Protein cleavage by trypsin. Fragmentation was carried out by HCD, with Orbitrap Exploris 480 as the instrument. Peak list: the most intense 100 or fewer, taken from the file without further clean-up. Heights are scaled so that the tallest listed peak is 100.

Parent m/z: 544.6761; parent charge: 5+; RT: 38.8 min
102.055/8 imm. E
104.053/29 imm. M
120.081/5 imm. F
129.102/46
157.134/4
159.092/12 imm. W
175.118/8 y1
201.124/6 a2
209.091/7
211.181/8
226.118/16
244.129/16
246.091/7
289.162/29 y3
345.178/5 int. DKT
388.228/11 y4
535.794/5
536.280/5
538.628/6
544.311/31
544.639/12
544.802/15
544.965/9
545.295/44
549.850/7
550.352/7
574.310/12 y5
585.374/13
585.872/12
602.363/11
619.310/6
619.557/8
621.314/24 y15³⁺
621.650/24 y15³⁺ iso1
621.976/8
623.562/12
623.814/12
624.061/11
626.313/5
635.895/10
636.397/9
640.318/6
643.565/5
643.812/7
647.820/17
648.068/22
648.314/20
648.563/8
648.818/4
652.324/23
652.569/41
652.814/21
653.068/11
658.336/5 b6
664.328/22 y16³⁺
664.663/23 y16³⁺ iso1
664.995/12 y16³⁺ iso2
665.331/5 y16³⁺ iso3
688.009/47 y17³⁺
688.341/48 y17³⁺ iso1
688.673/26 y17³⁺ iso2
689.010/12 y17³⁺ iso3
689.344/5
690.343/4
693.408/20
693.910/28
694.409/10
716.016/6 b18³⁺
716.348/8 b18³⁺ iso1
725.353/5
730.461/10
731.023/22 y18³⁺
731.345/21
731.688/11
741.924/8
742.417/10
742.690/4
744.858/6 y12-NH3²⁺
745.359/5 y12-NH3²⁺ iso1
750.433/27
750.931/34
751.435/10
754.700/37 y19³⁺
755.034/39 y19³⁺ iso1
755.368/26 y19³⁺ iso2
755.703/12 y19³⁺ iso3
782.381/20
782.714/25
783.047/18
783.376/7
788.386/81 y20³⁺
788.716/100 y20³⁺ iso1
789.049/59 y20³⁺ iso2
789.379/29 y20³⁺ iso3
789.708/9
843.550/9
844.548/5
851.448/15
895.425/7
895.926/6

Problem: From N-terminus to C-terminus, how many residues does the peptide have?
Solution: The peptide has 23 residues.

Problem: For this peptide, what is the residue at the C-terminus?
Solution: Arginine (R)

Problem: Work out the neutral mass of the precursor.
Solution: Neutral mass = 5 × (m/z − 1.00728) = 2718.344 Da.

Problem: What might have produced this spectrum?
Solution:
1. LDKTAEAEGWLRRFPMEDWVGGR | 99%

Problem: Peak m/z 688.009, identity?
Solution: m/z 688.009 is assigned as y17³⁺, that is, the last 17 residues (AEGWLRRFPMEDWVGGR), charge 3+.